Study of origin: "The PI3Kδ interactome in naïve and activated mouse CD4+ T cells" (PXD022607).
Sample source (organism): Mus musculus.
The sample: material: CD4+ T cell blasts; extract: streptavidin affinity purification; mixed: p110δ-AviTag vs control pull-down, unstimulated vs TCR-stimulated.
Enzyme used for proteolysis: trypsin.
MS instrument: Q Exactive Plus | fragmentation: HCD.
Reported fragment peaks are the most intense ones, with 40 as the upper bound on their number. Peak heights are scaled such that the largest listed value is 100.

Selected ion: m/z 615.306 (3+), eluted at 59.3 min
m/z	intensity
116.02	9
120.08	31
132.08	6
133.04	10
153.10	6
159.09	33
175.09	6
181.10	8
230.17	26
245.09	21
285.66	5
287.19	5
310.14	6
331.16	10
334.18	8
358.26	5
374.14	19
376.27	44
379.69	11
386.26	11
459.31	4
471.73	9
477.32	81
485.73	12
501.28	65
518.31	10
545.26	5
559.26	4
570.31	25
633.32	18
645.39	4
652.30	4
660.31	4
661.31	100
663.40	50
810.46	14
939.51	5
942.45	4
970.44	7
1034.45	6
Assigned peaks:
Imm-F: 120.08
Imm-C(cam): 133.04
Imm-W: 159.09
intact tag: 230.17
int(PM[+15.9949]): 245.09
b1: 287.19
a2: 358.26
int(PM[+15.9949]E): 374.14
y1: 376.27
b2: 386.26
y2-H2O: 459.31
y2: 477.32
b3: 501.28
a4: 633.32
y3-H2O: 645.39
b4: 661.31
y3: 663.40
y4: 810.46
y5: 939.51
b7-CH4SO: 970.44
b7: 1034.45
Call: [+229.1629]-GVDC[+57.0215]PM[+15.9949]EFWTK[+229.1629] (confident)
Modifications: a TMT 6/10/11-plex tag on the N-terminus, carbamidomethylation on C4, oxidation on M6 and a TMT 6/10/11-plex tag on K11 | Chemical formula: C77[13C]8H128N16[15N]2O23S2 | Monoisotopic mass: 1842.9050 Da | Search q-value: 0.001 | Termini: one end was not made by the enzyme | Stretches of unproven order: P5-M6